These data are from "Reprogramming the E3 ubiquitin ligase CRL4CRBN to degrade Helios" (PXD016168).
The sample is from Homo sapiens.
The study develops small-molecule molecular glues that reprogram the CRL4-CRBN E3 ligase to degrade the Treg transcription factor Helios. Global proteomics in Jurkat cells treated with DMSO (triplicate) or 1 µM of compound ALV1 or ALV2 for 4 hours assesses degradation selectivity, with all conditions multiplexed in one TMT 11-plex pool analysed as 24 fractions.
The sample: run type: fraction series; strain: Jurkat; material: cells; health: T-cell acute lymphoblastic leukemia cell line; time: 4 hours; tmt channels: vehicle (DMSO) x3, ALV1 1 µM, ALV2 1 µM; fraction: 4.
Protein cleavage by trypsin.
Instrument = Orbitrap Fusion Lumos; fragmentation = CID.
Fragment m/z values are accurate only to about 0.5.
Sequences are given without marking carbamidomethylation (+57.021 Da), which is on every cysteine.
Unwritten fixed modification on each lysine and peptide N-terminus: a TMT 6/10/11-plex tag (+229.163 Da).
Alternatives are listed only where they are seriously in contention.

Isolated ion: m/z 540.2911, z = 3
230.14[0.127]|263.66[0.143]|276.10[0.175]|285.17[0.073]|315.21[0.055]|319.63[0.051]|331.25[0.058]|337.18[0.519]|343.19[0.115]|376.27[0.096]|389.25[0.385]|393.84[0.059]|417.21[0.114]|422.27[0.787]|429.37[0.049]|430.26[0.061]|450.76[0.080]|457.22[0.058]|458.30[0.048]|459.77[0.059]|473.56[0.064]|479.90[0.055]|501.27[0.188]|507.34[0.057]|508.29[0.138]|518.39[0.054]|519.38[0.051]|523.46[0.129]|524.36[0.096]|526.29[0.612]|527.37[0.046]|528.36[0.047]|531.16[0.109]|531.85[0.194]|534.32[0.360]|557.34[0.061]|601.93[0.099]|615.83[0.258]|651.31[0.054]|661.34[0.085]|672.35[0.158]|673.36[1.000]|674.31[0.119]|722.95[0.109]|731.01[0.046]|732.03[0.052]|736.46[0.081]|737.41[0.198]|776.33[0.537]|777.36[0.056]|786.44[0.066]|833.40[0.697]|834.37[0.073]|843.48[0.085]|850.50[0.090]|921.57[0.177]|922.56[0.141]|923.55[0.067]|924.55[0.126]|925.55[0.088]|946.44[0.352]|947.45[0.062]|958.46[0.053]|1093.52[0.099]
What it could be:
* ISACDGIFHLTR (0.99)
Elemental formula: C68[13C]4H116N19[15N]O20S
Calculated monoisotopic mass: 1617.8500 Da
Error: +0.9 ppm
Matched intensity: 73%
Bond coverage: 11 of 11
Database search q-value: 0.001
Neutral mass: 1617.851 Da
Specificity: one end was not made by the enzyme
Stretches of unproven order: none
What each peak is:
y5 673.36
y7^2 422.27
b6 833.40
y4 526.29
b5 776.33
y5^2 337.18
y3 389.25
precursor-18^3 534.32
b7 946.44
b9^2 615.83
b3 501.27
y2 276.10
b10^2 672.35
y4^2 263.66
y4-18 508.29
y5 isotope 674.31
b1 343.19
b6^2 417.21
b11^2 722.95
b8 1093.52
b4 661.34
y7 843.48
b6 isotope 834.37
y6 786.44
b7 isotope 947.45
b2 430.26
y6^2 393.84
b5 isotope 777.36
y8^2 479.90
a1 315.21
y8 958.46
y4 isotope 527.37